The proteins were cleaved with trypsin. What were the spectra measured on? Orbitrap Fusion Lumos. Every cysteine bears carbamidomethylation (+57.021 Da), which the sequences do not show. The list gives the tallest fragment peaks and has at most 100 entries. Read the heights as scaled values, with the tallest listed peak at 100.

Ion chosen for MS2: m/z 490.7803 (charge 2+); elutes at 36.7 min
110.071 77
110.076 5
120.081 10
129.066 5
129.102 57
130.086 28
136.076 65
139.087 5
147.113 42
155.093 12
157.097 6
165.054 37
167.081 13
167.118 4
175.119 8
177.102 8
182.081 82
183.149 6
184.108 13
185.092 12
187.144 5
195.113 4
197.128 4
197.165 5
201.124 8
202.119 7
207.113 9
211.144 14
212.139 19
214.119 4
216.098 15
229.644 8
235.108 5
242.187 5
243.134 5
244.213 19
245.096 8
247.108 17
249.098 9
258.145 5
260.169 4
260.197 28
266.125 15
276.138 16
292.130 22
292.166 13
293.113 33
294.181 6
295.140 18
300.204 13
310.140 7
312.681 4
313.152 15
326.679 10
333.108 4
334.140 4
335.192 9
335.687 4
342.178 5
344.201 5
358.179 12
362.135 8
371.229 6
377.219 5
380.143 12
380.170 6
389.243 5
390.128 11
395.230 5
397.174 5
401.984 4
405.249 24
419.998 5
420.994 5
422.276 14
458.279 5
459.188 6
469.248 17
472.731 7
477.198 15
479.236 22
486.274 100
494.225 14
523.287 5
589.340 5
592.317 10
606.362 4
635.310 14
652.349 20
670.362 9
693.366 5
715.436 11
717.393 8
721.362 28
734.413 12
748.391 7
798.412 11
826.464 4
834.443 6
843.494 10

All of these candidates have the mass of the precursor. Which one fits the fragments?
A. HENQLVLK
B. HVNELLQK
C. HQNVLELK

The answer is C. b and y ions matched in the spectrum: 5 for A, 3 for B and 11 for C.

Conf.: 99%
Peak identities:
  110.07 immonium H
  129.10 y1-H2O
  130.09 y1-NH3
  147.11 y1
  242.19 y2-H2O
  249.10 b2-NH3
  260.20 y2
  266.13 b2
  342.18 internal-QNV
  371.23 y3-H2O
  380.17 b3
  389.24 y3
  479.24 b4
  592.32 b5
  693.37 a6
  715.44 y6
  721.36 b6
  826.46 y7-NH3
  834.44 b7
  843.49 y7